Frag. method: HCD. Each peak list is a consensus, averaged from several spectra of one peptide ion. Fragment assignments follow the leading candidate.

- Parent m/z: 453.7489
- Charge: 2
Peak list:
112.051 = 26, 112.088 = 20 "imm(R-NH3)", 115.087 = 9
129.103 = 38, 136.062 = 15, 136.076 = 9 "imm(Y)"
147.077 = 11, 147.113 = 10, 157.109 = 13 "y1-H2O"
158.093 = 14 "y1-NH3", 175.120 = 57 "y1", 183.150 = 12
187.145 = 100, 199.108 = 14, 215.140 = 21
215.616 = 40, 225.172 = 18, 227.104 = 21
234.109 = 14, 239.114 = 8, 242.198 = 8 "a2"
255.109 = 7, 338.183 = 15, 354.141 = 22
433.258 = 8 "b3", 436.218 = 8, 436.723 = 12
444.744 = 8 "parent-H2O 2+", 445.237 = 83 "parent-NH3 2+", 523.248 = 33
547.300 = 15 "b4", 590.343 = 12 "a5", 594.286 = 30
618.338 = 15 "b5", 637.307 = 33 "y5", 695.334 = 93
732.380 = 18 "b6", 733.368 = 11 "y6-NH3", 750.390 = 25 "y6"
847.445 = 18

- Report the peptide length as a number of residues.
  Peptide length = 7 residues.

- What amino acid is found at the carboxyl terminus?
  Arginine (R).

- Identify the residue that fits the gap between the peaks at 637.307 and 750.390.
  Gap 113.083: leucine or isoleucine (L/I), residue mass 113.084.

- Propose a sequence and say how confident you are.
  RIYNANR
Reliability: 0.99
Other contenders: none